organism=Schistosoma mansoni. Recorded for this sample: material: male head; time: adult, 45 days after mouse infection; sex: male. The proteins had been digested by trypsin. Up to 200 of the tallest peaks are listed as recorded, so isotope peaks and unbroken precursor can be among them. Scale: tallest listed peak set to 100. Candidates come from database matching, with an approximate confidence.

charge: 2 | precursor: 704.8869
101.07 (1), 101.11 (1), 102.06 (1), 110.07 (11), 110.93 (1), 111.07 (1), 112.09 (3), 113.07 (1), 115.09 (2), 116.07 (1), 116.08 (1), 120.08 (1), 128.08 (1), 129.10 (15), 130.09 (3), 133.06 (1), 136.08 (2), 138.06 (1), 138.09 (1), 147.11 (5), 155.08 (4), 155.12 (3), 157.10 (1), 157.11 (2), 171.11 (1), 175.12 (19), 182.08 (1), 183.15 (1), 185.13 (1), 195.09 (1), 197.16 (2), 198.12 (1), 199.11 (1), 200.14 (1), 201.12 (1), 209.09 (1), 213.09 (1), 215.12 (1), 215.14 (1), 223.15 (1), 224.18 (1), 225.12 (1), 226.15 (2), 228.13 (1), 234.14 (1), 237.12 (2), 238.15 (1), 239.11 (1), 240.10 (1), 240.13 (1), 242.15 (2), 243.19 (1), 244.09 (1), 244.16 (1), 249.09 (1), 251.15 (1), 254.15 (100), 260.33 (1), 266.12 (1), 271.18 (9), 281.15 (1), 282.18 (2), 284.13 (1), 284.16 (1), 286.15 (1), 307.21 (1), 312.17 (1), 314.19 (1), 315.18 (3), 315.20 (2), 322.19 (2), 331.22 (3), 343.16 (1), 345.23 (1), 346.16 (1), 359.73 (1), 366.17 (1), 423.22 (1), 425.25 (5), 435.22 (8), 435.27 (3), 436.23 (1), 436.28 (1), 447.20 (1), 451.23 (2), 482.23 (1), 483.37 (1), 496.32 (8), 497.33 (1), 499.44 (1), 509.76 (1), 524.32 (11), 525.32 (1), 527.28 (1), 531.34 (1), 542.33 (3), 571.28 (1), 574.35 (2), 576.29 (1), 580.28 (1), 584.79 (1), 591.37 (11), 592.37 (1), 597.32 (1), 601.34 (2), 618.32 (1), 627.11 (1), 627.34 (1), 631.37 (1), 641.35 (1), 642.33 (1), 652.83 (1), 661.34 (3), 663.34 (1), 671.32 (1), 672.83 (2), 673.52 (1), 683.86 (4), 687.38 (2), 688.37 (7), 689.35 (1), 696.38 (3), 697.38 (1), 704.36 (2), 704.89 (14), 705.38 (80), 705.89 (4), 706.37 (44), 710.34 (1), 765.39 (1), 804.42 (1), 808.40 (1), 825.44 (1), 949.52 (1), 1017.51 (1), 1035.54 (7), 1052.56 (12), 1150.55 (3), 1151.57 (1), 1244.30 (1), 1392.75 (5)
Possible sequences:
  KIDQVVEHERR [0.99]
Elemental formula: C59H101N21O19 | Theoretical neutral mass: 1407.7583 Da | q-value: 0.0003 | Protein match: Protein sleepless (G4LZC5) | Taxon: Schistosoma mansoni | Order not shown by the fragments: K1-D3, Q4-V5, V6-E7, H8-E9
Labelled peaks:
y1	175.12
y2	331.22
y4	597.32
y6	825.44
y8	1052.56
y1-18	157.11
y6-17	808.40
y8-17	1035.54
y9-17	1150.55
b2-18	224.18
b5-17^2	284.16
a1	101.11
precursor-17^2	696.38
precursor^2	704.89
imm Q	101.07
imm E	102.06
imm H	110.07
imm R-17	112.09
imm H M+1	111.07
y9-17 M+1	1151.57